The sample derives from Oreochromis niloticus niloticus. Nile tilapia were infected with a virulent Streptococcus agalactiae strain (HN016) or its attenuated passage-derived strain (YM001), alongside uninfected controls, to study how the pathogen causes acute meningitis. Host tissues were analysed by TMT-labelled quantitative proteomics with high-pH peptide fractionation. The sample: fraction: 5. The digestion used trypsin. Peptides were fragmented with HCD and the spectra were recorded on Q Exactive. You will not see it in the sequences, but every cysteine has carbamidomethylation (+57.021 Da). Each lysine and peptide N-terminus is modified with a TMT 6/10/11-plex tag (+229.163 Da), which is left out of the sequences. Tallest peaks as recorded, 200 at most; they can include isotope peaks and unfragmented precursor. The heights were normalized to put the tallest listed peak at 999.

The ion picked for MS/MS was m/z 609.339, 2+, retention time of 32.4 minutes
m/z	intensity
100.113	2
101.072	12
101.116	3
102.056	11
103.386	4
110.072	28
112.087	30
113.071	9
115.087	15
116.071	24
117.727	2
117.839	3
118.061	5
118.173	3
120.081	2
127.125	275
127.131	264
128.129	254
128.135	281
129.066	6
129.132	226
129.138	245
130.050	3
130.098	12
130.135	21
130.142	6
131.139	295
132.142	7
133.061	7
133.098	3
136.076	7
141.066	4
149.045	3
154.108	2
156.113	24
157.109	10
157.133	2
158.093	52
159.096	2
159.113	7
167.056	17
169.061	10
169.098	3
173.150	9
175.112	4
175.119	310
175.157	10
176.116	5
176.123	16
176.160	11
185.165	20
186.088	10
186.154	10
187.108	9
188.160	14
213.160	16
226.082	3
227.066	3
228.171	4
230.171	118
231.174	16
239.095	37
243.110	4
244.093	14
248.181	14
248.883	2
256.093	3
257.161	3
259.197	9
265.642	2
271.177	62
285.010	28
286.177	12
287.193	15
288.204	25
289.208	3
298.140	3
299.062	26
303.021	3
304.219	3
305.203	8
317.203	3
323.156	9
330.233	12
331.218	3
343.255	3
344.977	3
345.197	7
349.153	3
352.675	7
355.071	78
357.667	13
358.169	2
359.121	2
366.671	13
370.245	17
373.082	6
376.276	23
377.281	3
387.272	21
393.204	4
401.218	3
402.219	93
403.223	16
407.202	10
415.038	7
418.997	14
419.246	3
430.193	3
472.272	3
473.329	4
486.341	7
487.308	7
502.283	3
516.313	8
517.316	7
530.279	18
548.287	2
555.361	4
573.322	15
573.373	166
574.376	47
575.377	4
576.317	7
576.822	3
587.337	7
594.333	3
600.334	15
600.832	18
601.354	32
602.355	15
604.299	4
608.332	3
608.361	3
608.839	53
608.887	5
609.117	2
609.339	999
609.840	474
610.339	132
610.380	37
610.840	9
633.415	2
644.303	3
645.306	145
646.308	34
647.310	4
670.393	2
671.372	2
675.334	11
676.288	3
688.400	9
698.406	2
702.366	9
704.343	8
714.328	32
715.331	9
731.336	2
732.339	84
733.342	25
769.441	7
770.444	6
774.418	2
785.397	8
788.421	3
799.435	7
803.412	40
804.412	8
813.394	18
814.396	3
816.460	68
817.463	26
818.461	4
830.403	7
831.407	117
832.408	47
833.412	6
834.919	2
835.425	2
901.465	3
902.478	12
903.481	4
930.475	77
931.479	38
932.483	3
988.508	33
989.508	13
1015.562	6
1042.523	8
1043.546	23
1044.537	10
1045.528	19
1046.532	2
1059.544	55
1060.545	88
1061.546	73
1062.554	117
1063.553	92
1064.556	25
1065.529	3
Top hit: GDQDSVVLR (prob. 0.99)
PTMs: only the fixed ones | Matched intensity: 78% | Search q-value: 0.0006 | Protein's organism: Oreochromis niloticus | Precursor neutral mass: 1216.663 Da
Peak labels: 101.07 immonium Q; 112.09 immonium R-NH3; 127.13 tag reporter; 127.13 tag reporter; 128.13 tag reporter; 128.14 tag reporter; 129.13 tag reporter; 129.14 tag reporter; 130.14 tag reporter; 130.14 tag reporter; 131.14 tag reporter; 132.14 tag reporter 13C; 157.11 y1-H2O; 158.09 y1-NH3; 159.10 y1-NH3 13C; 159.11 internal SV-CO; 169.10 internal SV-H2O; 175.12 y1; 176.12 y1 13C; 185.17 internal VL-CO; 187.11 internal SV; 213.16 internal VL; 230.17 intact tag; 231.17 intact tag 13C; 244.09 internal DQ; 259.20 a1; 271.18 y2-NH3; 286.18 internal SVV; 287.19 b1; 288.20 y2; 289.21 y2 13C; 359.12 internal DQD; 370.25 y3-NH3; 387.27 y3; 402.22 b2; 403.22 b2 13C; 430.19 internal QDSV; 486.34 y4; 502.28 a3; 530.28 b3; 555.36 y5-H2O; 573.37 y5; 574.38 y5 13C; 575.38 y5 13C2; 600.33 precursor-H2O++; 600.83 precursor-NH3++; 609.34 precursor++; 609.84 precursor++ 13C; 610.34 precursor++ 13C2; 610.84 precursor++ 13C3; 645.31 b4; 646.31 b4 13C; 647.31 b4 13C2; 670.39 y6-H2O; 671.37 y6-NH3; 688.40 y6; 704.34 a5; 714.33 b5-H2O; 715.33 b5-H2O 13C; 732.34 b5; 733.34 b5 13C; 799.44 y7-NH3; 803.41 a6; 804.41 a6 13C; 813.39 b6-H2O; 814.40 b6-H2O 13C; 816.46 y7; 817.46 y7 13C; 818.46 y7 13C2; 831.41 b6; 832.41 b6 13C; 833.41 b6 13C2; 902.48 a7; 903.48 a7 13C; 930.48 b7; 931.48 b7 13C; 932.48 b7 13C2